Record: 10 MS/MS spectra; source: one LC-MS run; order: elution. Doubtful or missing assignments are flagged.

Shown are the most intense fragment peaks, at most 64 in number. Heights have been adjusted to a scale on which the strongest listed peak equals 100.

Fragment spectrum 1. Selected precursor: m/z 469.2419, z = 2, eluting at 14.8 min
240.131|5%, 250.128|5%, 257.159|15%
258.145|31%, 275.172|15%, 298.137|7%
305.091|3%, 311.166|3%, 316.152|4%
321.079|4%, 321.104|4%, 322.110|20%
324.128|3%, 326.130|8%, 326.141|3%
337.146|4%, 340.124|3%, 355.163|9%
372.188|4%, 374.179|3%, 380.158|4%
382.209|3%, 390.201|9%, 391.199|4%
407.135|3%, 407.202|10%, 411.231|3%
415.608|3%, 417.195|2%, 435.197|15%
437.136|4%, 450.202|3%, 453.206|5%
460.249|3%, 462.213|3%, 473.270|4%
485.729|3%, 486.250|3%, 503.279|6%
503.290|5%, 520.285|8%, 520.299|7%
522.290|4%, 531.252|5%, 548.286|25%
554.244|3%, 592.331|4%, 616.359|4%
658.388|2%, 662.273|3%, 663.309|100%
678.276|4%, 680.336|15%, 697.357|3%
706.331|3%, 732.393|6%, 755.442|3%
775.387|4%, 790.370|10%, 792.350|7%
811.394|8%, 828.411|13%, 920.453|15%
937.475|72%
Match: HS[Dehydrated]DIIDQK
Chance of being right: 55%
Runners-up: HSD[Dehydrated]IIDQK (35%)
The site of the modification is ambiguous.
Source protein: 2-oxoglutarate dehydrogenase E1 component (sucA, A0A0H3C4B5)
Position in protein: 669-676
Ion assignments for the first candidate:
240.131|5% = n/a, 250.128|5% = n/a, 257.159|15% = y2-H2O
258.145|31% = y2-NH3, 275.172|15% = y2, 298.137|7% = int S[Dehydrated]DI
305.091|3% = n/a, 311.166|3% = n/a, 316.152|4% = n/a
321.079|4% = n/a, 321.104|4% = n/a, 322.110|20% = b3
324.128|3% = n/a, 326.130|8% = n/a, 326.141|3% = n/a
337.146|4% = n/a, 340.124|3% = n/a, 355.163|9% = n/a
372.188|4% = y3-H2O, 374.179|3% = n/a, 380.158|4% = n/a
382.209|3% = n/a, 390.201|9% = y3, 391.199|4% = n/a
407.135|3% = n/a, 407.202|10% = a4, 411.231|3% = n/a
415.608|3% = n/a, 417.195|2% = b4-H2O, 435.197|15% = b4
437.136|4% = n/a, 450.202|3% = n/a, 453.206|5% = n/a
460.249|3% = n/a, 462.213|3% = n/a, 473.270|4% = n/a
485.729|3% = n/a, 486.250|3% = y4-NH3, 503.279|6% = y4
503.290|5% = n/a, 520.285|8% = a5, 520.299|7% = n/a
522.290|4% = n/a, 531.252|5% = n/a, 548.286|25% = b5
554.244|3% = n/a, 592.331|4% = n/a, 616.359|4% = y5
658.388|2% = n/a, 662.273|3% = n/a, 663.309|100% = b6
678.276|4% = n/a, 680.336|15% = n/a, 697.357|3% = n/a
706.331|3% = n/a, 732.393|6% = n/a, 755.442|3% = n/a
775.387|4% = n/a, 790.370|10% = n/a, 792.350|7% = n/a
811.394|8% = n/a, 828.411|13% = n/a, 920.453|15% = n/a
937.475|72% = precursor

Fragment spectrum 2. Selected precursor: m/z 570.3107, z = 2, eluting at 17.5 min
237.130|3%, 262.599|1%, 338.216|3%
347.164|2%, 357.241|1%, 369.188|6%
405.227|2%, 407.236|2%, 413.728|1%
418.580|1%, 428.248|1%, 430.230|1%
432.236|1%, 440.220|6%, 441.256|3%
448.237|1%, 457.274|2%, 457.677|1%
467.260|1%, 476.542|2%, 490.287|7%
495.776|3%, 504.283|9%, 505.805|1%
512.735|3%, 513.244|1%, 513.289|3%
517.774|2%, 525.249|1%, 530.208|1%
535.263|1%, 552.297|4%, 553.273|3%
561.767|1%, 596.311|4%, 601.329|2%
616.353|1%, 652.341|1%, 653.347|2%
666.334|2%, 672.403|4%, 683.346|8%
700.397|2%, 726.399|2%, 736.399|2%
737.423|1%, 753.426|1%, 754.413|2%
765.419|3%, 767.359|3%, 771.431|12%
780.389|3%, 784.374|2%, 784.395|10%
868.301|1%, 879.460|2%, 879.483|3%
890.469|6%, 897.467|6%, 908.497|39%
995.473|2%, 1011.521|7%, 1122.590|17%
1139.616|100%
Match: KNITSGVAHVN
Chance of being right: 99%
Modified residues: none
Calculated monoisotopic mass: 1138.6095 Da
Matched intensity: 72%
Source protein: Small ribosomal subunit protein uS11 (rpsK, B8H4F7)
Position in protein: 14-24
Ion assignments:
237.130|3% = n/a, 262.599|1% = n/a, 338.216|3% = b3-H2O
347.164|2% = n/a, 357.241|1% = n/a, 369.188|6% = y3
405.227|2% = n/a, 407.236|2% = int VAHV, 413.728|1% = n/a
418.580|1% = n/a, 428.248|1% = n/a, 430.230|1% = n/a
432.236|1% = n/a, 440.220|6% = y4, 441.256|3% = n/a
448.237|1% = n/a, 457.274|2% = b4, 457.677|1% = n/a
467.260|1% = n/a, 476.542|2% = n/a, 490.287|7% = n/a
495.776|3% = b10-NH3(2+), 504.283|9% = b10(2+), 505.805|1% = n/a
512.735|3% = n/a, 513.244|1% = n/a, 513.289|3% = n/a
517.774|2% = n/a, 525.249|1% = n/a, 530.208|1% = n/a
535.263|1% = n/a, 552.297|4% = n/a, 553.273|3% = n/a
561.767|1% = n/a, 596.311|4% = y6, 601.329|2% = b6
616.353|1% = n/a, 652.341|1% = n/a, 653.347|2% = n/a
666.334|2% = n/a, 672.403|4% = a7, 683.346|8% = y7
700.397|2% = b7, 726.399|2% = n/a, 736.399|2% = n/a
737.423|1% = n/a, 753.426|1% = b8-H2O, 754.413|2% = b8-NH3
765.419|3% = n/a, 767.359|3% = y8-NH3, 771.431|12% = b8
780.389|3% = n/a, 784.374|2% = n/a, 784.395|10% = y8
868.301|1% = n/a, 879.460|2% = y9-H2O, 879.483|3% = n/a
890.469|6% = b9-H2O, 897.467|6% = y9, 908.497|39% = b9
995.473|2% = n/a, 1011.521|7% = y10, 1122.590|17% = n/a
1139.616|100% = precursor

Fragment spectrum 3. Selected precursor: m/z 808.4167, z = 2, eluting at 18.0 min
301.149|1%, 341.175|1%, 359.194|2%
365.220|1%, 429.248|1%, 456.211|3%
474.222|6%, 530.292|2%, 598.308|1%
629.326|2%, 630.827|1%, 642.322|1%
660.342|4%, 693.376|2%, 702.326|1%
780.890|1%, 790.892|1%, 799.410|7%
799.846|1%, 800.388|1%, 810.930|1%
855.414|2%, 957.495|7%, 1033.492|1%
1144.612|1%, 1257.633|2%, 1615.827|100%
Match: ETKN[Deamidated]GKPTVLGDEAR
Chance of being right: 90%
Modified residues: deamidation on N4
Calculated monoisotopic mass: 1614.8213 Da
Matched intensity: 89%
Source protein: Intermediate filament-like cell shape determinant creS (creS, A0A0H3CD98)
Position in protein: 10-24
Ion assignments:
301.149|1% = int KN[Deamidated]G, 341.175|1% = n/a, 359.194|2% = b3
365.220|1% = n/a, 429.248|1% = int KN[Deamidated]GK, 456.211|3% = b4-H2O
474.222|6% = b4, 530.292|2% = n/a, 598.308|1% = n/a
629.326|2% = y12(2+), 630.827|1% = n/a, 642.322|1% = b6-NH3
660.342|4% = y6, 693.376|2% = y13(2+), 702.326|1% = n/a
780.890|1% = n/a, 790.892|1% = n/a, 799.410|7% = precursor-H2O(2+)
799.846|1% = n/a, 800.388|1% = n/a, 810.930|1% = n/a
855.414|2% = n/a, 957.495|7% = y9, 1033.492|1% = n/a
1144.612|1% = n/a, 1257.633|2% = y12, 1615.827|100% = precursor

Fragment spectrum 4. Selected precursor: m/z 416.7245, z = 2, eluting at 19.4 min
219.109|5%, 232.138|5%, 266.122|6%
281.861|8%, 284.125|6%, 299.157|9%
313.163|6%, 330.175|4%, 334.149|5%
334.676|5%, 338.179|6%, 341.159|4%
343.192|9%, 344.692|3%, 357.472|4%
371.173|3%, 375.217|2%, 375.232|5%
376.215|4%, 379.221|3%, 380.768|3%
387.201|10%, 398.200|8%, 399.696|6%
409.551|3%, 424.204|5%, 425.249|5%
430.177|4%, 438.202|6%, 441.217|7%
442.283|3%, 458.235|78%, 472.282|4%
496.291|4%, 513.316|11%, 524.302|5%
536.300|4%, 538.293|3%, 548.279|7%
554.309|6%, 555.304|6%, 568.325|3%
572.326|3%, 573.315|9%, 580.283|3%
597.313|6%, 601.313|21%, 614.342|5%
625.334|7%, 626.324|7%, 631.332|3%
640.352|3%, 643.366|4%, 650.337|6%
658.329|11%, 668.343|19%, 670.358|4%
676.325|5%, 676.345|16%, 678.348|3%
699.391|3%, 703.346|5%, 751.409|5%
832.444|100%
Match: FARPEGR
Chance of being right: 95%
Modified residues: none
Calculated monoisotopic mass: 831.4351 Da
Matched intensity: 55%
Source protein: Autotransporter protein (CCNA_00290, A0A0H3C5K7)
Position in protein: 948-954
Ion assignments:
219.109|5% = b2, 232.138|5% = y2, 266.122|6% = n/a
281.861|8% = n/a, 284.125|6% = int PEG, 299.157|9% = y5-NH3(2+)
313.163|6% = n/a, 330.175|4% = n/a, 334.149|5% = n/a
334.676|5% = y6-NH3(2+), 338.179|6% = n/a, 341.159|4% = n/a
343.192|9% = y6(2+), 344.692|3% = n/a, 357.472|4% = n/a
371.173|3% = n/a, 375.217|2% = b3, 375.232|5% = n/a
376.215|4% = n/a, 379.221|3% = n/a, 380.768|3% = n/a
387.201|10% = n/a, 398.200|8% = n/a, 399.696|6% = n/a
409.551|3% = n/a, 424.204|5% = n/a, 425.249|5% = n/a
430.177|4% = n/a, 438.202|6% = n/a, 441.217|7% = y4-NH3
442.283|3% = n/a, 458.235|78% = y4, 472.282|4% = n/a
496.291|4% = n/a, 513.316|11% = n/a, 524.302|5% = n/a
536.300|4% = n/a, 538.293|3% = n/a, 548.279|7% = n/a
554.309|6% = n/a, 555.304|6% = n/a, 568.325|3% = n/a
572.326|3% = n/a, 573.315|9% = a5, 580.283|3% = n/a
597.313|6% = y5-NH3, 601.313|21% = b5, 614.342|5% = y5
625.334|7% = n/a, 626.324|7% = n/a, 631.332|3% = n/a
640.352|3% = n/a, 643.366|4% = n/a, 650.337|6% = n/a
658.329|11% = b6, 668.343|19% = y6-NH3, 670.358|4% = n/a
676.325|5% = n/a, 676.345|16% = n/a, 678.348|3% = n/a
699.391|3% = n/a, 703.346|5% = n/a, 751.409|5% = n/a
832.444|100% = precursor

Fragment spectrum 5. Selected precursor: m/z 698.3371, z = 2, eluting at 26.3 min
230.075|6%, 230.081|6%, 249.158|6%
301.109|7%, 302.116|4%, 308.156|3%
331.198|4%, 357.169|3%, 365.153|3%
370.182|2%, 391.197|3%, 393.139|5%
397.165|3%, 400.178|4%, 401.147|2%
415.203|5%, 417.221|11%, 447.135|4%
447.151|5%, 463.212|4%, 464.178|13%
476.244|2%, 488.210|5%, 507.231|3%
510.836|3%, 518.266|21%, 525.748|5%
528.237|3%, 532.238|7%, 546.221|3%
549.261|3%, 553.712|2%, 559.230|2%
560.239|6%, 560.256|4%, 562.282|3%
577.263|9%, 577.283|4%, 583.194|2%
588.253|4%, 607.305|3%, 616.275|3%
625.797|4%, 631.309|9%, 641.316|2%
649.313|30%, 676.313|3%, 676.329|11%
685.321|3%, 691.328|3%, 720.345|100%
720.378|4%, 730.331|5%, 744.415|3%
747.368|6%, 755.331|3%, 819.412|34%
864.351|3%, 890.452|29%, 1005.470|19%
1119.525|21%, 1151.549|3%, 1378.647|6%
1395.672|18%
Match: LYNDAVAMTGGQR
Chance of being right: 99%
Modified residues: none
Calculated monoisotopic mass: 1394.6612 Da
Matched intensity: 70%
Source protein: 2-oxoacid ferredoxin oxidoreductase Vor (vor, A0A0H3CCR2)
Position in protein: 527-539
Ion assignments:
230.075|6% = int ND, 230.081|6% = n/a, 249.158|6% = a2
301.109|7% = n/a, 302.116|4% = n/a, 308.156|3% = n/a
331.198|4% = n/a, 357.169|3% = n/a, 365.153|3% = n/a
370.182|2% = n/a, 391.197|3% = b3, 393.139|5% = int YND
397.165|3% = n/a, 400.178|4% = n/a, 401.147|2% = n/a
415.203|5% = n/a, 417.221|11% = y4, 447.135|4% = n/a
447.151|5% = n/a, 463.212|4% = n/a, 464.178|13% = int YNDA
476.244|2% = n/a, 488.210|5% = b4-H2O, 507.231|3% = n/a
510.836|3% = n/a, 518.266|21% = y5, 525.748|5% = n/a
528.237|3% = n/a, 532.238|7% = n/a, 546.221|3% = n/a
549.261|3% = n/a, 553.712|2% = n/a, 559.230|2% = n/a
560.239|6% = b5-NH3, 560.256|4% = y11(2+), 562.282|3% = n/a
577.263|9% = b5, 577.283|4% = n/a, 583.194|2% = n/a
588.253|4% = n/a, 607.305|3% = n/a, 616.275|3% = n/a
625.797|4% = n/a, 631.309|9% = n/a, 641.316|2% = n/a
649.313|30% = y6, 676.313|3% = n/a, 676.329|11% = b6
685.321|3% = n/a, 691.328|3% = n/a, 720.345|100% = y7
720.378|4% = n/a, 730.331|5% = b7-NH3, 744.415|3% = n/a
747.368|6% = b7, 755.331|3% = n/a, 819.412|34% = y8
864.351|3% = n/a, 890.452|29% = y9, 1005.470|19% = y10
1119.525|21% = y11, 1151.549|3% = n/a, 1378.647|6% = n/a
1395.672|18% = precursor

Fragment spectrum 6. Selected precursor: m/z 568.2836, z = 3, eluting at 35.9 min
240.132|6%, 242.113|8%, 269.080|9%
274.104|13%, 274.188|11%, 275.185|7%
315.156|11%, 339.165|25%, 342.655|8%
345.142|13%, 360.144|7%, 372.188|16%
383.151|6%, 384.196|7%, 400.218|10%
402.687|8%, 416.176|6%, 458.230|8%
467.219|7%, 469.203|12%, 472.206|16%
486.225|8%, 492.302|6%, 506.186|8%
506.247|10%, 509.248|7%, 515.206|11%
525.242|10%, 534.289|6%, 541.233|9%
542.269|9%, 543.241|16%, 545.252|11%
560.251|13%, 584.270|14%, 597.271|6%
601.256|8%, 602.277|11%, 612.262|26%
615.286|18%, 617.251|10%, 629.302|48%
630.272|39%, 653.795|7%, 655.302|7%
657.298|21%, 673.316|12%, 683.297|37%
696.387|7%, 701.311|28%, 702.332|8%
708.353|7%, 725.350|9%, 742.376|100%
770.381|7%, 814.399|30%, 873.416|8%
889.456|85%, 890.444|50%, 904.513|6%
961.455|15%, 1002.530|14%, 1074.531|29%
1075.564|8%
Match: APTSADSALFLSNGD[Dehydrated]VR
Chance of being right: 35%
Ion assignments:
240.132|6% = n/a, 242.113|8% = n/a, 269.080|9% = n/a
274.104|13% = int SAD, 274.188|11% = y2, 275.185|7% = n/a
315.156|11% = y6(2+), 339.165|25% = b4-H2O, 342.655|8% = n/a
345.142|13% = int ADSA, 360.144|7% = n/a, 372.188|16% = int LSNG
383.151|6% = n/a, 384.196|7% = n/a, 400.218|10% = n/a
402.687|8% = n/a, 416.176|6% = n/a, 458.230|8% = n/a
467.219|7% = n/a, 469.203|12% = n/a, 472.206|16% = int PTSAD
486.225|8% = n/a, 492.302|6% = n/a, 506.186|8% = n/a
506.247|10% = n/a, 509.248|7% = n/a, 515.206|11% = n/a
525.242|10% = y5-NH3, 534.289|6% = n/a, 541.233|9% = n/a
542.269|9% = y5, 543.241|16% = b6, 545.252|11% = n/a
560.251|13% = n/a, 584.270|14% = n/a, 597.271|6% = n/a
601.256|8% = n/a, 602.277|11% = a7, 612.262|26% = b7-H2O
615.286|18% = n/a, 617.251|10% = n/a, 629.302|48% = y6
630.272|39% = b7, 653.795|7% = n/a, 655.302|7% = n/a
657.298|21% = n/a, 673.316|12% = a8, 683.297|37% = b8-H2O
696.387|7% = n/a, 701.311|28% = b8, 702.332|8% = n/a
708.353|7% = y14-H2O(2+), 725.350|9% = y7-NH3, 742.376|100% = y7
770.381|7% = n/a, 814.399|30% = b9, 873.416|8% = n/a
889.456|85% = y8, 890.444|50% = n/a, 904.513|6% = n/a
961.455|15% = b10, 1002.530|14% = y9, 1074.531|29% = b11
1075.564|8% = n/a

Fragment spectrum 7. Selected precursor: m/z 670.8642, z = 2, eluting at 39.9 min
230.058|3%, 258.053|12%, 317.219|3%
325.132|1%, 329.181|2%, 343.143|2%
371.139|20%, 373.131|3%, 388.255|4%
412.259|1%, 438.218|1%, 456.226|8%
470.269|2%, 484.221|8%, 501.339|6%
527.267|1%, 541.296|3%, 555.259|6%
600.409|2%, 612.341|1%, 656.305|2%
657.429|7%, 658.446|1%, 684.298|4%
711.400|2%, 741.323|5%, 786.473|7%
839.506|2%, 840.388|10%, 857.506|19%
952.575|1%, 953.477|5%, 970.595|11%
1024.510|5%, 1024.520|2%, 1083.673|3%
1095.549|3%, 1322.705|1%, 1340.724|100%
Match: C[Carbamidomethyl]D[Dehydrated]IIAEGVIAAVK
Chance of being right: 90%
Modified residues: carbamidomethylation on C1 and dehydration on D2
Calculated monoisotopic mass: 1339.7170 Da
Matched intensity: 93%
Source protein: Succinate--CoA ligase [ADP-forming] subunit beta (sucC, B8GYZ1)
Position in protein: 335-347
Ion assignments:
230.058|3% = a2, 258.053|12% = b2, 317.219|3% = y3
325.132|1% = n/a, 329.181|2% = n/a, 343.143|2% = a3
371.139|20% = b3, 373.131|3% = n/a, 388.255|4% = y4
412.259|1% = n/a, 438.218|1% = n/a, 456.226|8% = a4
470.269|2% = n/a, 484.221|8% = b4, 501.339|6% = y5
527.267|1% = a5, 541.296|3% = n/a, 555.259|6% = b5
600.409|2% = y6, 612.341|1% = n/a, 656.305|2% = a6
657.429|7% = y7, 658.446|1% = n/a, 684.298|4% = b6
711.400|2% = n/a, 741.323|5% = b7, 786.473|7% = y8
839.506|2% = y9-H2O, 840.388|10% = b8, 857.506|19% = y9
952.575|1% = y10-H2O, 953.477|5% = b9, 970.595|11% = y10
1024.510|5% = b10, 1024.520|2% = n/a, 1083.673|3% = y11
1095.549|3% = b11, 1322.705|1% = n/a, 1340.724|100% = precursor

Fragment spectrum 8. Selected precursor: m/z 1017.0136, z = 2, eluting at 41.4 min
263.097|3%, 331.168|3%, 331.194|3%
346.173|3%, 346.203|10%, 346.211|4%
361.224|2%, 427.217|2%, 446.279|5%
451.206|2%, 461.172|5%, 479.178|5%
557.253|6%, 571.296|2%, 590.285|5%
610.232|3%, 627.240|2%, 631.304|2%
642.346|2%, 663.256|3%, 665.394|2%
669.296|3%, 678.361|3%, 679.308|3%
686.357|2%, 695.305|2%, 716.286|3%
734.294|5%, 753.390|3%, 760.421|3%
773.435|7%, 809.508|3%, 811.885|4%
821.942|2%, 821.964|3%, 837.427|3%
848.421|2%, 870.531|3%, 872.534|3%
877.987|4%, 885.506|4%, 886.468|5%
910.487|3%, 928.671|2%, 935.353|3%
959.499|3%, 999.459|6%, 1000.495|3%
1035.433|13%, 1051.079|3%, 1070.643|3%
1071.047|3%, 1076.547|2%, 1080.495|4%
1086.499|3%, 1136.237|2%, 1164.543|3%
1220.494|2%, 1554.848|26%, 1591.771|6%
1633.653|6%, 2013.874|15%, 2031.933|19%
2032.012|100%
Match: FDQ[Deamidated]SPSATEALLQQAVAAGK
Chance of being right: 65%
Ion assignments:
263.097|3% = n/a, 331.168|3% = n/a, 331.194|3% = n/a
346.173|3% = n/a, 346.203|10% = n/a, 346.211|4% = y4
361.224|2% = n/a, 427.217|2% = n/a, 446.279|5% = n/a
451.206|2% = n/a, 461.172|5% = b4-H2O, 479.178|5% = b4
557.253|6% = n/a, 571.296|2% = n/a, 590.285|5% = n/a
610.232|3% = n/a, 627.240|2% = n/a, 631.304|2% = n/a
642.346|2% = n/a, 663.256|3% = b6, 665.394|2% = n/a
669.296|3% = n/a, 678.361|3% = n/a, 679.308|3% = n/a
686.357|2% = n/a, 695.305|2% = n/a, 716.286|3% = b7-H2O
734.294|5% = b7, 753.390|3% = n/a, 760.421|3% = n/a
773.435|7% = n/a, 809.508|3% = n/a, 811.885|4% = n/a
821.942|2% = n/a, 821.964|3% = n/a, 837.427|3% = n/a
848.421|2% = n/a, 870.531|3% = n/a, 872.534|3% = n/a
877.987|4% = n/a, 885.506|4% = y9, 886.468|5% = n/a
910.487|3% = n/a, 928.671|2% = n/a, 935.353|3% = n/a
959.499|3% = n/a, 999.459|6% = n/a, 1000.495|3% = n/a
1035.433|13% = b10, 1051.079|3% = n/a, 1070.643|3% = n/a
1071.047|3% = n/a, 1076.547|2% = n/a, 1080.495|4% = n/a
1086.499|3% = n/a, 1136.237|2% = n/a, 1164.543|3% = n/a
1220.494|2% = n/a, 1554.848|26% = y16, 1591.771|6% = n/a
1633.653|6% = n/a, 2013.874|15% = n/a, 2031.933|19% = n/a
2032.012|100% = n/a

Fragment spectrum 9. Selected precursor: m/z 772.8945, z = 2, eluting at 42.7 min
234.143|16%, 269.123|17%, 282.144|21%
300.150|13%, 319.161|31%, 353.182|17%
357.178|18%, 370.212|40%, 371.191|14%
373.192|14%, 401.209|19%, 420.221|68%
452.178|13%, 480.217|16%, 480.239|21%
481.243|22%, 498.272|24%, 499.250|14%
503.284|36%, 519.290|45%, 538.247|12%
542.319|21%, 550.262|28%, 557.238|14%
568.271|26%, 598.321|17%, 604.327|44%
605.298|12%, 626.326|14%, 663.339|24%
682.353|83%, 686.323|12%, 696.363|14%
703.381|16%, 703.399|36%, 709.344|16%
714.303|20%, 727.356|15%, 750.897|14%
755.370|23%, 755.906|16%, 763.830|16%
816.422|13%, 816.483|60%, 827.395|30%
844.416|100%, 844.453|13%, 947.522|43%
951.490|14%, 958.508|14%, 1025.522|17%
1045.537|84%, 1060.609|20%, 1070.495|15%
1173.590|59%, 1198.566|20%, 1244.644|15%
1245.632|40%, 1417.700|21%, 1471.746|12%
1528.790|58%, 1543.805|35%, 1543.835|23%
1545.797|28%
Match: EGIAQSLYYVWSK selected as M+1
Chance of being right: 99%
Modified residues: none
Calculated monoisotopic mass: 1542.7718 Da
Matched intensity: 37%
Source protein: Transposase (CCNA_00661, A0A0H3C6B3)
Position in protein: 73-85
Ion assignments:
234.143|16% = y2, 269.123|17% = n/a, 282.144|21% = b3-H2O
300.150|13% = b3, 319.161|31% = n/a, 353.182|17% = b4-H2O
357.178|18% = n/a, 370.212|40% = n/a, 371.191|14% = b4
373.192|14% = n/a, 401.209|19% = n/a, 420.221|68% = y3
452.178|13% = n/a, 480.217|16% = n/a, 480.239|21% = n/a
481.243|22% = b5-H2O, 498.272|24% = n/a, 499.250|14% = b5
503.284|36% = n/a, 519.290|45% = y4, 538.247|12% = n/a
542.319|21% = n/a, 550.262|28% = n/a, 557.238|14% = n/a
568.271|26% = b6-H2O, 598.321|17% = n/a, 604.327|44% = n/a
605.298|12% = n/a, 626.326|14% = n/a, 663.339|24% = n/a
682.353|83% = y5, 686.323|12% = n/a, 696.363|14% = n/a
703.381|16% = n/a, 703.399|36% = n/a, 709.344|16% = n/a
714.303|20% = n/a, 727.356|15% = n/a, 750.897|14% = n/a
755.370|23% = n/a, 755.906|16% = n/a, 763.830|16% = n/a
816.422|13% = n/a, 816.483|60% = n/a, 827.395|30% = y6-H2O
844.416|100% = b8-H2O, 844.453|13% = n/a, 947.522|43% = n/a
951.490|14% = n/a, 958.508|14% = y7, 1025.522|17% = n/a
1045.537|84% = y8, 1060.609|20% = n/a, 1070.495|15% = n/a
1173.590|59% = y9, 1198.566|20% = n/a, 1244.644|15% = y10
1245.632|40% = n/a, 1417.700|21% = n/a, 1471.746|12% = n/a
1528.790|58% = n/a, 1543.805|35% = n/a, 1543.835|23% = n/a
1545.797|28% = n/a

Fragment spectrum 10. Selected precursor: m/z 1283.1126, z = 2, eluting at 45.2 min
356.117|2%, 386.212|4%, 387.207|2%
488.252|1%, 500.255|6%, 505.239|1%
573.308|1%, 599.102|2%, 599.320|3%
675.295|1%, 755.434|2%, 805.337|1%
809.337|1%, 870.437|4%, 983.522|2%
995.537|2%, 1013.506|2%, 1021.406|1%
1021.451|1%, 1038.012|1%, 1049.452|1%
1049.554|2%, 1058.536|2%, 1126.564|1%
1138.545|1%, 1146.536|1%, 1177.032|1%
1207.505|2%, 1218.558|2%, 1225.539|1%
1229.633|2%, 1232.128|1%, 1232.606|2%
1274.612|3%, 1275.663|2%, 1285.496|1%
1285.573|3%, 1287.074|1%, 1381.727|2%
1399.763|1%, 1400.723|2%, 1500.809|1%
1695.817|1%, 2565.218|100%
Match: AGQSSMDEFLTGLSGTLN[Deamidated]GVVNGPGR
Chance of being right: 60%
Ion assignments:
356.117|2% = n/a, 386.212|4% = y4, 387.207|2% = n/a
488.252|1% = n/a, 500.255|6% = y5, 505.239|1% = n/a
573.308|1% = n/a, 599.102|2% = n/a, 599.320|3% = y6
675.295|1% = n/a, 755.434|2% = n/a, 805.337|1% = n/a
809.337|1% = n/a, 870.437|4% = y9, 983.522|2% = y10
995.537|2% = n/a, 1013.506|2% = n/a, 1021.406|1% = n/a
1021.451|1% = n/a, 1038.012|1% = n/a, 1049.452|1% = n/a
1049.554|2% = n/a, 1058.536|2% = n/a, 1126.564|1% = n/a
1138.545|1% = n/a, 1146.536|1% = y23-NH3(2+), 1177.032|1% = n/a
1207.505|2% = n/a, 1218.558|2% = n/a, 1225.539|1% = n/a
1229.633|2% = n/a, 1232.128|1% = n/a, 1232.606|2% = n/a
1274.612|3% = n/a, 1275.663|2% = n/a, 1285.496|1% = n/a
1285.573|3% = n/a, 1287.074|1% = n/a, 1381.727|2% = n/a
1399.763|1% = n/a, 1400.723|2% = n/a, 1500.809|1% = n/a
1695.817|1% = n/a, 2565.218|100% = precursor

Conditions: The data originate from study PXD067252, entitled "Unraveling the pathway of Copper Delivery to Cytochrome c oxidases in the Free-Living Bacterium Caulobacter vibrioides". Taxonomy: Caulobacter vibrioides NA1000. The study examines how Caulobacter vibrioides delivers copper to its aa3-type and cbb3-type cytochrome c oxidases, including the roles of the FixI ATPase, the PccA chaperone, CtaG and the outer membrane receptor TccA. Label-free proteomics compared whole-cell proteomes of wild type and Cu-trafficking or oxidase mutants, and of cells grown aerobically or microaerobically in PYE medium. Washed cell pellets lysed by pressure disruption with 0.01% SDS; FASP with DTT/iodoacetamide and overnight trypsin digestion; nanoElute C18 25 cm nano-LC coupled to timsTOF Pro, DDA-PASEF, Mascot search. Conditions of this sample: strain: NA1000; material: whole cells. The protease used was trypsin. The instrument used was timsTOF Pro.